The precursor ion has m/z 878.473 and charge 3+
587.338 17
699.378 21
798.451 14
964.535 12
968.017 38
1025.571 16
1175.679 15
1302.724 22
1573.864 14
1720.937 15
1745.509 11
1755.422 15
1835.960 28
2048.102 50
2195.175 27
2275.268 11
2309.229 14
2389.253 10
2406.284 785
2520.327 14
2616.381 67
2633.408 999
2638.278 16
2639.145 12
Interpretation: LNPNFLVDFGK(hib)EPLGPALAHELR
Chance of being right: 85%
Close rivals: none close
Molecular formula: C122H189N31O34 | Calculated monoisotopic mass: 2632.4013 Da | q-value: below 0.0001 | Observed mass: 2632.397 Da | Order not shown by the fragments: G10-K11, P13-R23
Interpreted peaks:
587.338  y_11^2
699.378  b_6
798.451  b_7
968.017  y_17^2
1302.724  y_12
1573.864  y_14
1720.937  y_15
1835.960  y_16
2048.102  y_18
2195.175  y_19
2309.229  y_20
2389.253  y_21-17
2406.284  y_21
2520.327  y_22
2633.408  p

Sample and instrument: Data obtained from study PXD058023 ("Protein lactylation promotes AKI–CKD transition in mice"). Biological source: Mus musculus. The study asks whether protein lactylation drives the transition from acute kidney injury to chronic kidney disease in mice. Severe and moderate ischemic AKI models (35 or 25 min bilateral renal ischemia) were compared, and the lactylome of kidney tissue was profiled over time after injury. Recorded for this sample: material: kidney. Digestion enzyme: trypsin. MS instrument: timsTOF Pro. Peaks come from MaxQuant's processed lists, in which most multiply charged fragments are given as 1+.